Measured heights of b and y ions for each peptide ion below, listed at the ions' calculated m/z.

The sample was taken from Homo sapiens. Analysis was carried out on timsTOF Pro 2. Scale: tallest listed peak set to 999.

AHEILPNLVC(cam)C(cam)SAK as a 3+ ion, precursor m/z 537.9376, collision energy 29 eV
209.103 ... 666 b_2
305.182 ... 999 y_3
313.125 ... 500 y_5^2+
338.146 ... 345 b_3
451.230 ... 999 b_4
465.213 ... 701 y_4
494.285 ... 535 b_9^2+
564.314 ... 939 b_5
581.291 ... 250 y_10^2+
625.243 ... 856 y_5
661.367 ... 262 b_6
724.312 ... 630 y_6
775.410 ... 262 b_7
837.396 ... 428 y_7
888.494 ... 452 b_8

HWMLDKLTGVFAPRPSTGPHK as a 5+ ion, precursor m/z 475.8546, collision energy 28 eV
284.172 ... 465 y_2
324.146 ... 670 b_2
381.224 ... 125 y_3
455.186 ... 125 b_3
488.770 ... 693 y_9^2+
524.288 ... 681 y_10^2+
539.294 ... 125 y_5
541.776 ... 749 b_9^2+
568.270 ... 307 b_4
597.823 ... 556 y_11^2+
675.867 ... 409 y_13^2+
683.297 ... 420 b_5
723.378 ... 999 y_7
811.392 ... 409 b_6

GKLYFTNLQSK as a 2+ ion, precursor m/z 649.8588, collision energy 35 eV
299.208 ... 999 b_3
362.203 ... 593 y_3
462.271 ... 458 b_4
475.287 ... 291 y_4
589.330 ... 135 y_5
690.378 ... 375 y_6
710.387 ... 114 b_6
837.446 ... 739 y_7
1000.510 ... 541 y_8
1113.594 ... 780 y_9

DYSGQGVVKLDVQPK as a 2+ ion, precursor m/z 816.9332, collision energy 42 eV
244.166 ... 314 y_2
279.098 ... 182 b_2
366.130 ... 280 b_3
372.224 ... 699 y_3
423.151 ... 98 b_4
471.293 ... 636 y_4
551.210 ... 314 b_5
586.320 ... 391 y_5
608.231 ... 328 b_6
699.404 ... 251 y_6
707.299 ... 105 b_7
806.368 ... 230 b_8
827.499 ... 608 y_7
926.567 ... 77 y_8
934.463 ... 433 b_9
1047.547 ... 189 b_10
1082.657 ... 999 y_10
1162.574 ... 175 b_11
1261.642 ... 196 b_12
1267.737 ... 245 y_12
1354.769 ... 70 y_13
1389.701 ... 272 b_13

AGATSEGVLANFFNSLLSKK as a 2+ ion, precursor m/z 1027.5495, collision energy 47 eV
362.240 ... 134 y_3
475.324 ... 548 y_4
517.225 ... 134 b_6
574.247 ... 634 b_7
673.315 ... 134 b_8
675.440 ... 353 y_6
786.399 ... 256 b_9
857.436 ... 731 b_10
1083.620 ... 280 y_9
1268.700 ... 999 y_11
1381.784 ... 451 y_12
1666.916 ... 122 y_15

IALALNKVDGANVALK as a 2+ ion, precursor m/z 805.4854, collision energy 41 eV
260.197 ... 743 y_2
298.213 ... 563 b_3
331.234 ... 999 y_3
369.250 ... 282 b_4
430.302 ... 474 y_4
482.334 ... 295 b_5
544.345 ... 589 y_5
596.377 ... 563 b_6
672.404 ... 628 y_7
787.431 ... 295 y_8
823.540 ... 128 b_8
886.499 ... 179 y_9
938.567 ... 423 b_9
1014.594 ... 461 y_10
1128.637 ... 128 y_11
1180.668 ... 128 b_12
1241.721 ... 320 y_12
1279.737 ... 435 b_13
1312.758 ... 756 y_13
1463.858 ... 577 b_15

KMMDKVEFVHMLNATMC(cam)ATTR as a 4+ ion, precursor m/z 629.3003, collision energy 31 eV
377.214 ... 976 y_3
448.251 ... 523 y_4
608.282 ... 999 y_5
623.310 ... 128 b_10^2+
634.305 ... 593 b_5
739.323 ... 430 y_6
745.372 ... 709 b_12^2+
802.393 ... 441 b_13^2+
837.912 ... 244 b_14^2+
840.370 ... 116 y_7
911.407 ... 256 y_8
1025.450 ... 244 y_9
1108.553 ... 232 b_9
1138.534 ... 337 y_10

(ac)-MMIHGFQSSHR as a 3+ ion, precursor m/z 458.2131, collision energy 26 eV
399.210 ... 326 y_3
478.228 ... 999 y_8^2+
486.242 ... 109 y_4
612.263 ... 391 b_5
761.369 ... 239 y_6
818.390 ... 119 y_7
955.449 ... 565 y_8

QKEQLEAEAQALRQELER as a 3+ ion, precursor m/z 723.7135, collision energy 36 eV
386.203 ... 149 b_3
415.728 ... 626 y_6^2+
417.246 ... 626 y_3
472.270 ... 641 y_7^2+
507.788 ... 760 y_8^2+
607.336 ... 895 y_10^2+
670.346 ... 790 b_12^2+
671.857 ... 343 y_11^2+
707.376 ... 924 y_12^2+
771.897 ... 581 y_13^2+
812.426 ... 149 b_14^2+
828.439 ... 537 y_14^2+
892.469 ... 999 y_15^2+
956.990 ... 954 y_16^2+
1021.037 ... 656 y_17^2+

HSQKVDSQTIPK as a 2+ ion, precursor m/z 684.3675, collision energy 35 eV
244.166 ... 999 y_2
580.320 ... 119 b_5
695.347 ... 297 b_6
788.415 ... 535 y_7
1011.485 ... 119 b_9
1015.578 ... 523 y_9
1124.569 ... 155 b_10
1143.637 ... 131 y_10
1230.669 ... 166 y_11

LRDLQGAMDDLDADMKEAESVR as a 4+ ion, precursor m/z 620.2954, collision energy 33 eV
274.187 ... 513 y_2
361.219 ... 513 y_3
385.219 ... 657 b_3
409.722 ... 342 y_7^2+
490.262 ... 408 y_4
498.303 ... 999 b_4
532.756 ... 447 y_9^2+
558.261 ... 394 b_10^2+
561.299 ... 131 y_5
568.274 ... 394 y_10^2+
626.362 ... 657 b_5
682.330 ... 579 y_12^2+
683.383 ... 342 b_6
690.342 ... 131 y_6
739.843 ... 329 y_13^2+
754.421 ... 263 b_7
797.357 ... 789 y_14^2+
818.437 ... 486 y_7
885.461 ... 631 b_8
949.477 ... 539 y_8
1064.504 ... 131 y_9
1250.568 ... 368 y_11
1343.626 ... 276 b_12

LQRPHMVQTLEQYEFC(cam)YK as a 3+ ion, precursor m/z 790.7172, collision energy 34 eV
310.176 ... 261 y_2
316.685 ... 645 b_5^2+
382.205 ... 177 b_6^2+
398.251 ... 407 b_3
431.739 ... 930 b_7^2+
470.207 ... 338 y_3
495.304 ... 254 b_4
495.769 ... 999 b_8^2+
519.224 ... 323 y_7^2+
546.293 ... 907 b_9^2+
583.745 ... 392 y_8^2+
602.835 ... 392 b_10^2+
617.275 ... 661 y_4
632.363 ... 77 b_5
640.287 ... 453 y_9^2+
667.356 ... 538 b_11^2+
690.811 ... 330 y_10^2+
731.385 ... 561 b_12^2+
746.318 ... 230 y_5
763.403 ... 85 b_6
812.917 ... 684 b_13^2+
862.472 ... 407 b_7
877.438 ... 353 b_14^2+
909.381 ... 300 y_6
950.972 ... 169 b_15^2+
990.530 ... 207 b_8
1037.440 ... 538 y_7
1065.001 ... 292 y_16^2+
1112.519 ... 92 b_17^2+
1129.030 ... 177 y_17^2+
1166.482 ... 169 y_8
1204.662 ... 85 b_10
1279.566 ... 484 y_9
1333.704 ... 92 b_11
1380.614 ... 169 y_10
1461.763 ... 77 b_12
1508.673 ... 192 y_11